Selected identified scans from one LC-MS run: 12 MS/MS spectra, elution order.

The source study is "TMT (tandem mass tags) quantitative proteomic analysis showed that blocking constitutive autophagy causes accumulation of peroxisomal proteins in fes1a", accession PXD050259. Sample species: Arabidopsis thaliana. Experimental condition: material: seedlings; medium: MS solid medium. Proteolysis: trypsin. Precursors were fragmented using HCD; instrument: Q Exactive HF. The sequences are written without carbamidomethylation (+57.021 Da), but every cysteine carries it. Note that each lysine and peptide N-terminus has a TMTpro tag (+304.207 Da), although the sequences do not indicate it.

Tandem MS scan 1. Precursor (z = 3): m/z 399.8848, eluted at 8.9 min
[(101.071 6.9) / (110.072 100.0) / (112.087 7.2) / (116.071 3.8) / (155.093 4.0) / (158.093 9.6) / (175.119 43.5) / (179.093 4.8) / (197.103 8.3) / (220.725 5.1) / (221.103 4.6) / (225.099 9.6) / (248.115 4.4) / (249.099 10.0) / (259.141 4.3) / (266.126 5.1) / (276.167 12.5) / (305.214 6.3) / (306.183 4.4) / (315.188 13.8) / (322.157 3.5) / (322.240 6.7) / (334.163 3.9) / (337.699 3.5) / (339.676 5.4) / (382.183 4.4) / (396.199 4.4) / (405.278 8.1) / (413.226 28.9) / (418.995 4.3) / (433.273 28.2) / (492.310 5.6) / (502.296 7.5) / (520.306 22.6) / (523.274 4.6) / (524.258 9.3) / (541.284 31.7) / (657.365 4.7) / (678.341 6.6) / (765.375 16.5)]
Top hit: QSHQHTR
Certainty: 0.99
Matched intensity: 83%; Neutral mass: 1196.633 Da; Residues whose order the peaks leave open: none
Fragment assignments: imm Q = 101.071, imm H = 110.072, imm R-NH3 = 112.087, y1-NH3 = 158.093, y1 = 175.119, internal SH-CO = 197.103, internal SH = 225.099, y2-NH3 = 259.141, internal HQ = 266.126, y2 = 276.167, intact tag = 305.214, y5²⁺ = 339.676, y3-NH3 = 396.199, a1 = 405.278, y3 = 413.226, b1 = 433.273, a2 = 492.310, b2-H2O = 502.296, b2 = 520.306, y4-H2O = 523.274, y4-NH3 = 524.258, y4 = 541.284, b3 = 657.365, y5 = 678.341, y6 = 765.375

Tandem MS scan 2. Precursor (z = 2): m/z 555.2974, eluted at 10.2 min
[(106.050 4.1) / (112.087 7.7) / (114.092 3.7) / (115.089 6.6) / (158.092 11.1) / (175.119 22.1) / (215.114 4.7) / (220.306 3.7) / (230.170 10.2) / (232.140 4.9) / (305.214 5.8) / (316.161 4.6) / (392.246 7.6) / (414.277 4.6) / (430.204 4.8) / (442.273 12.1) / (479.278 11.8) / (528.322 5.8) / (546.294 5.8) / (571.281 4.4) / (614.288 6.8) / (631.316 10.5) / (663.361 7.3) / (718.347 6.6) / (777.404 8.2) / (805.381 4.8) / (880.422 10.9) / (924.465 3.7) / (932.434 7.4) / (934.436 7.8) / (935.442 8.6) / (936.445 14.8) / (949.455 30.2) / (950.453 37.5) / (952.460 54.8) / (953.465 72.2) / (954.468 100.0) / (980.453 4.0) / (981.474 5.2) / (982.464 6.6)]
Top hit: SSPSNTGR
Certainty: 0.99
Matched intensity: 24%; Neutral mass: 1108.580 Da; Residues whose order the peaks leave open: P3-S4
Fragment assignments: imm R-NH3 = 112.087, y1-NH3 = 158.092, y1 = 175.119, y2-NH3 = 215.114, y2 = 232.140, intact tag = 305.214, y6²⁺ = 316.161, b1 = 392.246, y4-NH3 = 430.204, b2 = 479.278, p-H2O²⁺ = 546.294, y6-NH3 = 614.288, y6 = 631.316, b4 = 663.361, y7 = 718.347, b5 = 777.404

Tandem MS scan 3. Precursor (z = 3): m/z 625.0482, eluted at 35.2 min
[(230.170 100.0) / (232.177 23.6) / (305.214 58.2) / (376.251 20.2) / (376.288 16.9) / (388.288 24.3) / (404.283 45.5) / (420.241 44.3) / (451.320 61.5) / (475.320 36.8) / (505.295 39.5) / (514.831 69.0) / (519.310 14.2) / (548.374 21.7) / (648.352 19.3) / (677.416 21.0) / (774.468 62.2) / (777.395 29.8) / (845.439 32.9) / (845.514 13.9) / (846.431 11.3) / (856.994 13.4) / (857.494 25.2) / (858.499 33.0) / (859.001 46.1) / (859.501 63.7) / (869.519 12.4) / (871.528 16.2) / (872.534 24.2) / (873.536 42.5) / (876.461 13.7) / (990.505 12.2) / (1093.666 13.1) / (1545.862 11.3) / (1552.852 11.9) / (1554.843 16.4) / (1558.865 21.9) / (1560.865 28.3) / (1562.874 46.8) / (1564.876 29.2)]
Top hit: DVEEVNKK
Certainty: 0.99
Matched intensity: 20%; Neutral mass: 1872.123 Da; Residues whose order the peaks leave open: none
Fragment assignments: intact tag = 305.214, b1 = 420.241, y1 = 451.320, b2 = 519.310, b3 = 648.352, b4 = 777.395, b5 = 876.461, b6 = 990.505

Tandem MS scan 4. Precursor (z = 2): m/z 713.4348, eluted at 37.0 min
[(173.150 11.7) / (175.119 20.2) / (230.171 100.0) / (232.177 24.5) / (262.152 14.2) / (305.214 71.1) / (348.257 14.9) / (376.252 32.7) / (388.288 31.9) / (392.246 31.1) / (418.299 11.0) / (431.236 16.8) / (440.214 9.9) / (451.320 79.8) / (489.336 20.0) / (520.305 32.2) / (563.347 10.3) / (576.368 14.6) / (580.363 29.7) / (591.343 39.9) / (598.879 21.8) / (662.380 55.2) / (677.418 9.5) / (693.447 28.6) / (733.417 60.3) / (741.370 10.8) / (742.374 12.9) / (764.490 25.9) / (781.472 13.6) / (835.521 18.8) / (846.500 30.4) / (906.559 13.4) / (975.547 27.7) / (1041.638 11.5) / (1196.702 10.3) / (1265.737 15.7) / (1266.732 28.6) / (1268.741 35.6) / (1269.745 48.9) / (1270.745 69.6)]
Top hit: SQAAALEK
Certainty: 0.99
Matched intensity: 48%; Neutral mass: 1424.855 Da; Residues whose order the peaks leave open: none
Fragment assignments: intact tag = 305.214, b1 = 392.246, y1 = 451.320, b2 = 520.305, a3 = 563.347, y2 = 580.363, b3 = 591.343, b4 = 662.380, y3 = 693.447, b5 = 733.417, y4 = 764.490, y5 = 835.521, b6 = 846.500, y6 = 906.559, b7 = 975.547

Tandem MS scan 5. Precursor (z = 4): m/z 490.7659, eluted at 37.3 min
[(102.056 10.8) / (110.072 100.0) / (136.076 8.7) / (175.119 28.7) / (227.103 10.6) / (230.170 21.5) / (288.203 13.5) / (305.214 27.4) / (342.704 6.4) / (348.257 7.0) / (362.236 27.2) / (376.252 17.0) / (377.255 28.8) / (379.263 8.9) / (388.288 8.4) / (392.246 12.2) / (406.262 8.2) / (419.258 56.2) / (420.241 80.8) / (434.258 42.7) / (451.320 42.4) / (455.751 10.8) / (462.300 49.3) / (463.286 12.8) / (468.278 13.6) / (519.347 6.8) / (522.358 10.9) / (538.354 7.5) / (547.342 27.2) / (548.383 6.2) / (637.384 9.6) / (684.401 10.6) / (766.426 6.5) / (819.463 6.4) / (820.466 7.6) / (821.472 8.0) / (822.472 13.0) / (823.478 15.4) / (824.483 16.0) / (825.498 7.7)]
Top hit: ELHPEFHEDAK
Certainty: 0.99
Matched intensity: 39%; Taxon: Arabidopsis thaliana; Neutral mass: 1959.034 Da; Residues whose order the peaks leave open: P4-E5, F6-H7
Fragment assignments: imm E = 102.056, imm H = 110.072, intact tag = 305.214, b3²⁺ = 342.704, a1 = 406.262, b1 = 434.258, y1 = 451.320, b5²⁺ = 455.751, a2 = 519.347, y2 = 522.358, b2 = 547.342, y3 = 637.384, b3 = 684.401, y4 = 766.426

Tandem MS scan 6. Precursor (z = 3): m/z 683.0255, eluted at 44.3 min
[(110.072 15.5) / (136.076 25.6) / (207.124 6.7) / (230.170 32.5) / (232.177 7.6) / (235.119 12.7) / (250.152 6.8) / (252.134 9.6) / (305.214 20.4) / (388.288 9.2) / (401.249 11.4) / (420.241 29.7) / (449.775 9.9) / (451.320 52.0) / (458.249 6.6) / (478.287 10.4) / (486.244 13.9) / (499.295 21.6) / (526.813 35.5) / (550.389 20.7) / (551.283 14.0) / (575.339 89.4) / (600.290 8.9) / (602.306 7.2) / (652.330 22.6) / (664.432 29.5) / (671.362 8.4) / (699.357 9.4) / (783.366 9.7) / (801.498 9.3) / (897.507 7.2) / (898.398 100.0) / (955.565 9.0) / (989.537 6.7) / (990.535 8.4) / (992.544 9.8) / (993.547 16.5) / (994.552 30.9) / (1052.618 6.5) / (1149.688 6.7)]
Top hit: DMTMDPPGPHNVK
Certainty: 0.99
Matched intensity: 72%; Neutral mass: 2046.055 Da; Residues whose order the peaks leave open: none
Fragment assignments: imm H = 110.072, internal PH-CO = 207.124, internal PH = 235.119, internal PPG = 252.134, intact tag = 305.214, y4²⁺ = 401.249, b1 = 420.241, y5²⁺ = 449.775, y1 = 451.320, y6²⁺ = 478.287, internal PPGPH = 486.244, y7²⁺ = 526.813, y2 = 550.389, b2 = 551.283, y8²⁺ = 575.339, internal PPGPHN = 600.290, internal PGPHNV = 602.306, b3 = 652.330, y3 = 664.432, b4 = 783.366, y4 = 801.498, b5 = 898.398, y6 = 955.565, y7 = 1052.618

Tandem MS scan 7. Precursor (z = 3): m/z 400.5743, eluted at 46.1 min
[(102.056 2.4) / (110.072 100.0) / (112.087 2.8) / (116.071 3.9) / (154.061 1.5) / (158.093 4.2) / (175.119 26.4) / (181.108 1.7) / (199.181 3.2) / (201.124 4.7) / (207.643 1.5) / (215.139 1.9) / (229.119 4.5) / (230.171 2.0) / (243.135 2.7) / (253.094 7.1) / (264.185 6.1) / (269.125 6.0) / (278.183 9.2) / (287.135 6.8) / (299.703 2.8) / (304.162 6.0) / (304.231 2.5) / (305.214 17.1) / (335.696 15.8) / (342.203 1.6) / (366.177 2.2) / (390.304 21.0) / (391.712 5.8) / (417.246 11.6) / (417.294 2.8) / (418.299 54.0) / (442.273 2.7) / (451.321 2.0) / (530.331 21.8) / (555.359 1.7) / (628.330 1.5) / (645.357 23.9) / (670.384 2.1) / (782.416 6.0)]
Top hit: LHDLIER
Certainty: 0.99
Matched intensity: 90%; Neutral mass: 1198.701 Da; Residues whose order the peaks leave open: none
Fragment assignments: imm E = 102.056, imm H = 110.072, imm R-NH3 = 112.087, y1-NH3 = 158.093, y1 = 175.119, internal DL-CO = 201.124, internal IE-CO = 215.139, internal DL = 229.119, internal IE = 243.135, internal HD = 253.094, b2²⁺ = 278.183, y2-NH3 = 287.135, y2 = 304.162, intact tag = 305.214, b3²⁺ = 335.696, internal DLI = 342.203, internal HDL = 366.177, a1 = 390.304, y6²⁺ = 391.712, y3 = 417.246, b1 = 418.299, y4 = 530.331, b2 = 555.359, y5-NH3 = 628.330, y5 = 645.357, b3 = 670.384, y6 = 782.416

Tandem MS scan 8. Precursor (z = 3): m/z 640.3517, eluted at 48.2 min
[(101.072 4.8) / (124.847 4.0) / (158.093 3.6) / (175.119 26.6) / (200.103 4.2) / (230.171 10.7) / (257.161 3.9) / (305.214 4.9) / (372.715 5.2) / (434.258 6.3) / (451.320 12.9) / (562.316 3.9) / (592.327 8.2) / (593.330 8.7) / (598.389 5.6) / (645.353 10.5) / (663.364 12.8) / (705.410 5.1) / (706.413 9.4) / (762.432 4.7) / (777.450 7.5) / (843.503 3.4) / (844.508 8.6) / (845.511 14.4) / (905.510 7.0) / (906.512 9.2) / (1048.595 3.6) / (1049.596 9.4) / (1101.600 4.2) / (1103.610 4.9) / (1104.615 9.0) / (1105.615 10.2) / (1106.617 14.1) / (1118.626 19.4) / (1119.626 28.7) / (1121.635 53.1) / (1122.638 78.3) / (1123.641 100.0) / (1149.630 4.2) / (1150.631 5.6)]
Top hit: ADATVAADGSGTFK
Certainty: 0.90
Matched intensity: 10%; Neutral mass: 1918.033 Da; Residues whose order the peaks leave open: A1-A3, A6-T12
Fragment assignments: intact tag = 305.214, y1 = 451.320, b3 = 562.316, y2 = 598.389, b4-H2O = 645.353, b4 = 663.364, b5 = 762.432

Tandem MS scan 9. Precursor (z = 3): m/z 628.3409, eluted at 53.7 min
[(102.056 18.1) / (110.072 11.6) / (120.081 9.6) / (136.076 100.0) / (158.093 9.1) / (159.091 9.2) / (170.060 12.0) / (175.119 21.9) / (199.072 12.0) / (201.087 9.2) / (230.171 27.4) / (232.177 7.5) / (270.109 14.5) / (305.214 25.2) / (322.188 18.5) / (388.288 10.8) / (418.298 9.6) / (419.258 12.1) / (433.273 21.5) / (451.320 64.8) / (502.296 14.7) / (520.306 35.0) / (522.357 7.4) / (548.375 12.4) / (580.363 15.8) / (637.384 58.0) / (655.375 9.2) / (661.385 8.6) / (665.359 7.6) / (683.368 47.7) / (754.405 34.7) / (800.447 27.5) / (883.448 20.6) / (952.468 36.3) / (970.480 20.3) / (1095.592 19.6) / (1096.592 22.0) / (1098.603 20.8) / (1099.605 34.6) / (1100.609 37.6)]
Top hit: QSYAESIYGEK
Certainty: 0.99
Matched intensity: 62%; Neutral mass: 1882.001 Da; Residues whose order the peaks leave open: none
Fragment assignments: imm E = 102.056, imm Y = 136.076, internal AE = 201.087, intact tag = 305.214, b1 = 433.273, y1 = 451.320, b2-H2O = 502.296, b2 = 520.306, y2 = 580.363, y3 = 637.384, a3 = 655.375, b3-H2O = 665.359, b3 = 683.368, b4 = 754.405, y4 = 800.447, b5 = 883.448, b6-H2O = 952.468, b6 = 970.480

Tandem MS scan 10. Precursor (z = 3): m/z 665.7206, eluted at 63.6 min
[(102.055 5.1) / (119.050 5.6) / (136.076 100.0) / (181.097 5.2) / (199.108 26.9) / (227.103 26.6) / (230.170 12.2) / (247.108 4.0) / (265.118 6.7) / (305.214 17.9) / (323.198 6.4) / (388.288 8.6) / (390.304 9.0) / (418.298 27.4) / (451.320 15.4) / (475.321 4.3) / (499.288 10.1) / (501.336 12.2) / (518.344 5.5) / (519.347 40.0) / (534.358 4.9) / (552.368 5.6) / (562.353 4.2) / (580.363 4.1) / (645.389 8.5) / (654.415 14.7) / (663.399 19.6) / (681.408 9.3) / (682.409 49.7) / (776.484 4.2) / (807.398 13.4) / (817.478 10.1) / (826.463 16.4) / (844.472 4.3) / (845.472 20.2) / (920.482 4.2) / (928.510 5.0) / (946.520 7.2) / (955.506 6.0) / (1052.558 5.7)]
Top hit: GMAGGEIVVTPVEK
Certainty: 0.90
Matched intensity: 12%; Neutral mass: 1994.140 Da; Residues whose order the peaks leave open: G1-E6, V8-T10, P11-V12
Fragment assignments: imm E = 102.055, intact tag = 305.214, y1 = 451.320, y2-H2O = 562.353, y2 = 580.363, y4 = 776.484, b6 = 807.398, b7 = 920.482

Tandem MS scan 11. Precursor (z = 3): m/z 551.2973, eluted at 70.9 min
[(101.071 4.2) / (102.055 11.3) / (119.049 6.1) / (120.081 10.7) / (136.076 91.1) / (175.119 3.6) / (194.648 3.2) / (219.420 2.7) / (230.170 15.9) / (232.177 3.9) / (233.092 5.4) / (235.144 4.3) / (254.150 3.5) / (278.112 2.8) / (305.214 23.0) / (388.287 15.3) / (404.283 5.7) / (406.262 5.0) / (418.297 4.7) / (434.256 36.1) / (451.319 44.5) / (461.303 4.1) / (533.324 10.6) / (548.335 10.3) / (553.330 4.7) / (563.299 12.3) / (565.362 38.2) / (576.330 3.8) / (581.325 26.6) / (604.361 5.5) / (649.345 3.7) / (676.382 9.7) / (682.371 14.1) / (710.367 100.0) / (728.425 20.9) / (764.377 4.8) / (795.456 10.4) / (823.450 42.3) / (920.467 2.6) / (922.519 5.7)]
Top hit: EVAQGVDMMIVR
Certainty: 0.90
Matched intensity: 17%; Neutral mass: 1650.870 Da; Residues whose order the peaks leave open: G5-V6, M8-V11
Fragment assignments: imm Q = 101.071, imm E = 102.055, y1 = 175.119, intact tag = 305.214, a1 = 406.262, b1 = 434.256, b2 = 533.324, b3 = 604.361, y5 = 649.345, y6 = 764.377, y8 = 920.467

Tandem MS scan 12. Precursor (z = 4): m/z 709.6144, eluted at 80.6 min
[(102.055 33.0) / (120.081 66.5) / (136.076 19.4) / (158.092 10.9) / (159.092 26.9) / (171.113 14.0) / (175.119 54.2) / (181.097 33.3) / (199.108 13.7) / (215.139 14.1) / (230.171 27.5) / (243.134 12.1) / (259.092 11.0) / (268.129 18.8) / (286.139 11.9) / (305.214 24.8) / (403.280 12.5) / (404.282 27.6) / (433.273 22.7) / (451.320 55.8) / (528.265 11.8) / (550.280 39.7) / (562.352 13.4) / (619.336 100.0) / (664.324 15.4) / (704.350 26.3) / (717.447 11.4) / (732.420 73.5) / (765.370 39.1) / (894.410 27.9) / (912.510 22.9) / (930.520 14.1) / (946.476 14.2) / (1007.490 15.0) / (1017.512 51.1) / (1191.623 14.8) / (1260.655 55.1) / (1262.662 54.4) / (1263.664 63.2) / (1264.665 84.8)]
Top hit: QADLPTIPSTLEEELETNPFMR
Certainty: 0.90
Matched intensity: 48%; Neutral mass: 2834.428 Da; Residues whose order the peaks leave open: A2-D3, P5-T6, I7-E14, P19-M21
Fragment assignments: imm E = 102.055, imm F = 120.081, y1-NH3 = 158.092, y1 = 175.119, internal PST-H2O = 268.129, internal PST = 286.139, intact tag = 305.214, b1 = 433.273, internal PSTLE = 528.265, y4 = 550.280, b3 = 619.336, y5 = 664.324, b4 = 732.420, y6 = 765.370, y7 = 894.410, b6-H2O = 912.510, b6 = 930.520, y8 = 1007.490